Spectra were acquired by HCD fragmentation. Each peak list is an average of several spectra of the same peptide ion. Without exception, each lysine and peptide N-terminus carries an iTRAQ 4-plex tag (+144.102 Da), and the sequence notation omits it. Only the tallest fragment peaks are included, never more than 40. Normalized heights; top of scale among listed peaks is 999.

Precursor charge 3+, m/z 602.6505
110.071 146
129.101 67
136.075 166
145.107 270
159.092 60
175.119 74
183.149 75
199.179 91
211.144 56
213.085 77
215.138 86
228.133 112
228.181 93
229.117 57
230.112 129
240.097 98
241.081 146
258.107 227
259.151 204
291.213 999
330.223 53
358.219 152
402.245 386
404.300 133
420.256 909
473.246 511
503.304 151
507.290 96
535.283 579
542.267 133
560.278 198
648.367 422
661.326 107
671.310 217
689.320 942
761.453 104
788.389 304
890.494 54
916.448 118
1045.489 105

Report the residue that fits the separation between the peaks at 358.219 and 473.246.
The gap comes to 115.027. The residue that fits is aspartate (D), residue mass 115.027.

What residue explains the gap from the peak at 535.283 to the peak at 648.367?
The spacing comes out at 113.084. That corresponds to leucine or isoleucine (L/I), residue mass 113.084.

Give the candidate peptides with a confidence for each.
NVDSEVQEIIDEK
Confidence in the match: 99%

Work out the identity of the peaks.
whole tag (145.107); int(VQ) (228.133); int(EV) (229.117); int(QE-CO) (230.112); int(QE-H2O) (240.097); int(QE) (258.107); b1 (259.151); y1 (291.213); a2 (330.223); b2 (358.219); y2-H2O (402.245); y2 (420.256); b3 (473.246); y3 (535.283); b4-H2O (542.267); b4 (560.278); y4 (648.367); a5 (661.326); b5-H2O (671.310); b5 (689.320); y5 (761.453); b6 (788.389); y6 (890.494); b7 (916.448); b8 (1045.489)

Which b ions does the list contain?
b1, b2, b3, b4, b5, b6, b7 and b8.

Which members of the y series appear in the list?
y1, y2, y3, y4, y5 and y6.